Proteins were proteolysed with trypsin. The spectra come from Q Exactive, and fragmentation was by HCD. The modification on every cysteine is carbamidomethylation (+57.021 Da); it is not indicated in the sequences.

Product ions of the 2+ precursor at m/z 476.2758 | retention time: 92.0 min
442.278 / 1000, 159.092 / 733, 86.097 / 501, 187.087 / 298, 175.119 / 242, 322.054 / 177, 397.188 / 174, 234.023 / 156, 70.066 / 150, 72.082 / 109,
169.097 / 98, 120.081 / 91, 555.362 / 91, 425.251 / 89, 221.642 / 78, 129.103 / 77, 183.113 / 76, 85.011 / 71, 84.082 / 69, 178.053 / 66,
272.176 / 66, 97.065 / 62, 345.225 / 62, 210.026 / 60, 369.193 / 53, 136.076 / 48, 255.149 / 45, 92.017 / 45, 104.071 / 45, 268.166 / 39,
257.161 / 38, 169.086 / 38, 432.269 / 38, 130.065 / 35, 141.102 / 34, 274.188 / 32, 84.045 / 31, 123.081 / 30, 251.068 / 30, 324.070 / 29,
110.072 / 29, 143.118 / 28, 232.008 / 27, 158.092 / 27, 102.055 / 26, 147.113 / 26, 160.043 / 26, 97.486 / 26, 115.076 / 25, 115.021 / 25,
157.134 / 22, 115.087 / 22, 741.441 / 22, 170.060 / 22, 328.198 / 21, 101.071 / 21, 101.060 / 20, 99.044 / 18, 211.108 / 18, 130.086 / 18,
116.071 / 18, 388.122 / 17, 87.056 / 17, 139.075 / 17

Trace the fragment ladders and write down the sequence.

The 2+ precursor ion, m/z 476.2758, has neutral mass 950.537 Da.

y ladder as read from the C-terminus, with water plus a proton (19.018) as the base:
y1 175.119: +156.101 = R
y2 274.188: +99.069 = V
y3 345.225: +71.037 = A
y4 442.278: +97.053 = P
y5 555.362: +113.084 = L/I
y6 741.441: +186.079 = W
From the final y ion to the full peptide (MH+): 210.10 = an unresolved gap

b-ion series, N-terminus onward, starting at 1.007 (a proton):
b 211.108: +210.101 = an unresolved gap
b 397.188: +186.080 = W

The steps fix [210.101 Da]WLPAVR, where a mass stands for residues that they leave open. L stands for leucine or isoleucine, which have the same mass.

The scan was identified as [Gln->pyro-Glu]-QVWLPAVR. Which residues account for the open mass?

210.101 = [Gln->pyro-Glu]-QV (calculated 210.100)
Its calculated mass is 950.534 Da, and the precursor gives 950.537.

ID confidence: 99%
Fragment matches: P immonium 70.066; V immonium 72.082; a1 84.045; L/I immonium 86.097; Q immonium 101.071; int. PA-CO 141.102; y1-NH3 158.092; W immonium 159.092; int. PA 169.097; y1 175.119; a2 183.113; b2 211.108; y4++ 221.642; y2-NH3 257.161; int. PAV 268.166; y2 274.188; y3-NH3 328.198; y3 345.225; a3 369.193; b3 397.188; y4-NH3 425.251; y4 442.278; y5 555.362; y6 741.441